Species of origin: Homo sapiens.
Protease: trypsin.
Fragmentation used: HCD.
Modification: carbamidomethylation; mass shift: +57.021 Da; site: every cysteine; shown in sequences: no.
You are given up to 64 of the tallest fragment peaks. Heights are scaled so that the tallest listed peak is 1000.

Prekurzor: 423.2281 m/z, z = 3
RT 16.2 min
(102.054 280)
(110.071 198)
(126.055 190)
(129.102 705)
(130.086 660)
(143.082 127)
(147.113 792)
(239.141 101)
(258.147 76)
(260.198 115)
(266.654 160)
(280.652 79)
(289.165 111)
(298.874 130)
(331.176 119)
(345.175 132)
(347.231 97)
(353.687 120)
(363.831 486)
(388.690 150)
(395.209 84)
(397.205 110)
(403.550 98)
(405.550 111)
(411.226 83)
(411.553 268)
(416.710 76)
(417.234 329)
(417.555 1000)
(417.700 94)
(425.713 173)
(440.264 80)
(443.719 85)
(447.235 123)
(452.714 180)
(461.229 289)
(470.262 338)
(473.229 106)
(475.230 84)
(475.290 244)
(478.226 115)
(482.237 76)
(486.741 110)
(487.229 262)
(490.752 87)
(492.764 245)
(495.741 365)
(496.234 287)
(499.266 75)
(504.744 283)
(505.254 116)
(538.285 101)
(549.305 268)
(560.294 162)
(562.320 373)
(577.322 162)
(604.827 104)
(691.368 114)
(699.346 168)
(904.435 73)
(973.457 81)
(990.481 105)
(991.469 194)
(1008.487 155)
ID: [Acetyl]-QIRHESGASIK (99%)
Mods: acetylation on the N-terminus; Mass error: -4.4 ppm; Explained intensity: 69%; Bond coverage: 10 of 10; Organism: Homo sapiens
Matched peaks: 102.05 (immonium E), 110.07 (immonium H), 129.10 (y1-H2O), 130.09 (y1-NH3), 143.08 (a1), 147.11 (y1), 260.20 (y2), 280.65 (b4-NH3^2+), 289.17 (b4^2+), 345.18 (b5-NH3^2+), 347.23 (y3), 353.69 (b5^2+), 388.69 (b6-NH3^2+), 397.21 (b6^2+), 416.71 (b7-H2O^2+), 417.23 (precursor-H2O^3+), 417.56 (precursor-NH3^3+), 425.71 (b7^2+), 440.26 (b3), 452.71 (b8-NH3^2+), 461.23 (b8^2+), 475.29 (y5), 492.76 (y9^2+), 495.74 (b9-H2O^2+), 496.23 (b9-NH3^2+), 504.74 (b9^2+), 549.31 (y10^2+), 560.29 (b4-NH3), 562.32 (y6), 577.32 (b4), 691.37 (y7), 904.44 (b8-NH3), 990.48 (b9-H2O), 991.47 (b9-NH3), 1008.49 (b9)